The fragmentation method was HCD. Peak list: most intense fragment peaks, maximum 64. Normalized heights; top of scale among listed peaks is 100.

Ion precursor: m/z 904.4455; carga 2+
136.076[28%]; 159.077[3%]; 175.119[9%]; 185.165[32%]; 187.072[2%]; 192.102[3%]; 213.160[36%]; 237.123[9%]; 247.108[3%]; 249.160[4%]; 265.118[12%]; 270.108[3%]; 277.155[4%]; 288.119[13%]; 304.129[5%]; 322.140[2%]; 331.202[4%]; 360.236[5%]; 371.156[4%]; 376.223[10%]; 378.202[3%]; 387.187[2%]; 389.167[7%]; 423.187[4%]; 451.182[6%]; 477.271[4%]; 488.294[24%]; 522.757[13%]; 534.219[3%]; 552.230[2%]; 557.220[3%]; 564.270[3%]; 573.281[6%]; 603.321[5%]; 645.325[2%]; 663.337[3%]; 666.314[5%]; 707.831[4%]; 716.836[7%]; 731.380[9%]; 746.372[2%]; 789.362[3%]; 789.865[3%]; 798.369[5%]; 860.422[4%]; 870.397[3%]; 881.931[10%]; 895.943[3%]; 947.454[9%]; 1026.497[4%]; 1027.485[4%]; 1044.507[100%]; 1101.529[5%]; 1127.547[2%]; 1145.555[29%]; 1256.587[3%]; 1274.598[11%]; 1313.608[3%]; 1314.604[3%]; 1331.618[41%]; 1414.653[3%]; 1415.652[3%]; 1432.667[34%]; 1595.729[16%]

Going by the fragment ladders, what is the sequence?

The 2+ precursor at m/z 904.4455 corresponds to a neutral mass of 1806.876 Da.

With water plus a proton (19.018) as the starting point, the y ladder from the C-terminus reads:
y1 175.119: +156.101 = R
y3 360.236: +185.117 = tentatively G + K, order unknown
y4 488.294: +128.058 = Q
y5 603.321: +115.027 = D
y6 731.380: +128.059 = Q
y7 860.422: +129.042 = E
y8 947.454: +87.032 = S
y9 1044.507: +97.053 = P
y10 1145.555: +101.048 = T
y11 1274.598: +129.043 = E
y12 1331.618: +57.020 = G
y13 1432.667: +101.049 = T
y14 1595.729: +163.062 = Y
Beyond the last y ion, up to the whole peptide (MH+): 212.15 = tentatively L/I + V, order unknown

b ladder from the N-terminus, baseline proton = 1.007:
b2 213.160: +212.153 = tentatively L/I + V, order unknown
b3 376.223: +163.063 = Y
b4 477.271: +101.048 = T
b ion 663.337: +186.066 = tentatively W, or A + D, or E + G, order unknown

So far the sequence reads [212.153]YTGETPSEQDQ[185.117]R, with masses in place of the unread parts.

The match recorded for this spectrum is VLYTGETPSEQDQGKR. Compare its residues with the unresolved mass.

VL weighs 212.152, for the gap of 212.153.
GK weighs 185.116, for the gap of 185.117.
Its calculated mass is 1806.875 Da, and the precursor gives 1806.876.

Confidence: confident
Peaks accounted for:
175.119 y1
360.236 y3
488.294 y4
603.321 y5
731.380 y6
860.422 y7
947.454 y8
1044.507 y9
522.757 y9 2+
1145.555 y10
573.281 y10 2+
1274.598 y11
1331.618 y12
666.314 y12 2+
1432.667 y13
716.836 y13 2+
1595.729 y14
798.369 y14 2+
213.160 b2
376.223 b3
477.271 b4
663.337 b6
1026.497 y9-H2O
1027.485 y9-NH3
1127.547 y10-H2O
564.270 y10-H2O 2+
1256.587 y11-H2O
1313.608 y12-H2O
1314.604 y12-NH3
1414.653 y13-H2O
1415.652 y13-NH3
707.831 y13-H2O 2+
789.362 y14-H2O 2+
645.325 b6-H2O
746.372 b7-H2O
185.165 a2
159.077 internal TG
187.072 internal GE
237.123 internal YT-CO
247.108 internal YT-H2O
249.160 internal LY-CO
265.118 internal YT
270.108 internal TGE-H2O
277.155 internal LY
288.119 internal TGE
304.129 internal YTG-H2O
322.140 internal YTG
378.202 internal LYT
389.167 internal TGET
451.182 internal YTGE
557.220 internal PSEQD
136.076 immonium Y
789.865 y14-H2O 2+ M+1